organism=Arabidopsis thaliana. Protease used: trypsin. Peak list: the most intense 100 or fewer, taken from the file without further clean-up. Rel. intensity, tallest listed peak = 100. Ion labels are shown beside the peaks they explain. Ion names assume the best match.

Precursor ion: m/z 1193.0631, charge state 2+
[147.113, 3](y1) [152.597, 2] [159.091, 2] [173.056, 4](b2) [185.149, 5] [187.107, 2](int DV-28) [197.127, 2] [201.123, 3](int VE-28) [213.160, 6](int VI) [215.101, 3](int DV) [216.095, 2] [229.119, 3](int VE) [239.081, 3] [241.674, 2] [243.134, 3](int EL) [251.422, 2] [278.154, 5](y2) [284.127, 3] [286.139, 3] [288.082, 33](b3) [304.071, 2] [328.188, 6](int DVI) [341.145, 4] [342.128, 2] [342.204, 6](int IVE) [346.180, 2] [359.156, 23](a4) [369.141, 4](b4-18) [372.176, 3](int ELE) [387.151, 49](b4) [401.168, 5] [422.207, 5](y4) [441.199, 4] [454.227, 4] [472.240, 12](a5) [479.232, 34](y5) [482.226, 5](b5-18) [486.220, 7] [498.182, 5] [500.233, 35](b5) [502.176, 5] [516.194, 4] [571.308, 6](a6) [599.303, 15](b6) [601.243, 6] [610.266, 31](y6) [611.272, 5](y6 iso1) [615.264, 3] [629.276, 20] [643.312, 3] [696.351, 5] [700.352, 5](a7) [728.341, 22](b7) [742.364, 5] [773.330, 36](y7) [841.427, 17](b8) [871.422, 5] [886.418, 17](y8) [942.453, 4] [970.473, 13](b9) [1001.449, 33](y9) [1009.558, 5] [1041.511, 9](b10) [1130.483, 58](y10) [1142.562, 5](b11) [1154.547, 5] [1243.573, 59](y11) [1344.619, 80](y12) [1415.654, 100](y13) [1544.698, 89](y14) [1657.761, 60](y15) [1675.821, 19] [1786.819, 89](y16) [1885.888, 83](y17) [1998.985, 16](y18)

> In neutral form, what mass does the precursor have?
2384.112 Da; that is (m/z − 1.00728) times 2.

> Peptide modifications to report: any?
No reportable modification.

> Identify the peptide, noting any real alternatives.
GDDVIVELEATLEDLYMGGSMK
Confidence: 99%

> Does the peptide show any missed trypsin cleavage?
No missed sites.

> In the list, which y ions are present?
y1, y2, y4, y5, y6, y7, y8, y9, y10, y11, y12, y13, y14, y15, y16, y17 and y18.